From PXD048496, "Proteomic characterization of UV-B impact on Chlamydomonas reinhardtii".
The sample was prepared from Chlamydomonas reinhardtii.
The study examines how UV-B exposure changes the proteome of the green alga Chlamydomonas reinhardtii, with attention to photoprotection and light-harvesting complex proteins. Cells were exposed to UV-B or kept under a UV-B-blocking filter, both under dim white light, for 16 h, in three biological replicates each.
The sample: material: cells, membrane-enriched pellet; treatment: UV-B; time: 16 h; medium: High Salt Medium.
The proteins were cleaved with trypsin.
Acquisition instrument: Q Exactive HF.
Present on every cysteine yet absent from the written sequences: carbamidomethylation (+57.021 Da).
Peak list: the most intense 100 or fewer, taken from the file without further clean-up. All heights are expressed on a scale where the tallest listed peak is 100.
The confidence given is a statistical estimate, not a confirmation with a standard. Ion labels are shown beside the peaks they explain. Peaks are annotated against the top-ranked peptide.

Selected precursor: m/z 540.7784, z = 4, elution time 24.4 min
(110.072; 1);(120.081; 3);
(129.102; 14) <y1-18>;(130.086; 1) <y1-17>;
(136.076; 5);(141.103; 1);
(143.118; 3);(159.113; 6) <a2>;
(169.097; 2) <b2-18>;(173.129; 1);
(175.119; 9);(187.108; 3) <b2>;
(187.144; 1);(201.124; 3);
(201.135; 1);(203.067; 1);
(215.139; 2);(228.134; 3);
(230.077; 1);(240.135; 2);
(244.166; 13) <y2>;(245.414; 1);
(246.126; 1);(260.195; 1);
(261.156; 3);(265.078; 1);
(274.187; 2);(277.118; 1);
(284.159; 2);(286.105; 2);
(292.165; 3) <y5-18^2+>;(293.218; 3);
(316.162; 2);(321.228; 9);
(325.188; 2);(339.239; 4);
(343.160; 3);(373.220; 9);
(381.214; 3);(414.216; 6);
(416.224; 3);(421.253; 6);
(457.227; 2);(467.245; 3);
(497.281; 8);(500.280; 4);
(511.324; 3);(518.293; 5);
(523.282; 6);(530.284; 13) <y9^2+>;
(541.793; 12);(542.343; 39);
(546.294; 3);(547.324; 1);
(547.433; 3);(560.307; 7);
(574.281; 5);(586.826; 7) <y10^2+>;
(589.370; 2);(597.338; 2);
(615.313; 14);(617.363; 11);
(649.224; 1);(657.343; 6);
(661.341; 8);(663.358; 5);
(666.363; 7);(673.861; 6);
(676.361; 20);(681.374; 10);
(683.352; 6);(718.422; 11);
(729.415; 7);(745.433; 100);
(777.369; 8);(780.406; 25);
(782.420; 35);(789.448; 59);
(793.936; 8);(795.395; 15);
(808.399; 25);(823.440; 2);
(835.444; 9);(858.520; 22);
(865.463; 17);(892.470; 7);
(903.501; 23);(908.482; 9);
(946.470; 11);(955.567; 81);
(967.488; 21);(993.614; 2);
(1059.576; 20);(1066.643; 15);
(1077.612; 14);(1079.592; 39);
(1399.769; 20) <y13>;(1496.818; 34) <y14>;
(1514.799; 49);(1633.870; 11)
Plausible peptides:
1. SVSDTSSPGAVLGCLKDNKPK (0.90)
Modifications: only the fixed ones
Theoretical neutral mass: 2159.0892 Da
Error: -2.2 ppm
Explained intensity: 11%
Bond coverage: 6 of 20
Species: Chlamydomonas reinhardtii
Observed mass: 2159.084 Da
Order not shown by the fragments: S1-V2, S3-S7, G9-V11, G13-K19, P20-K21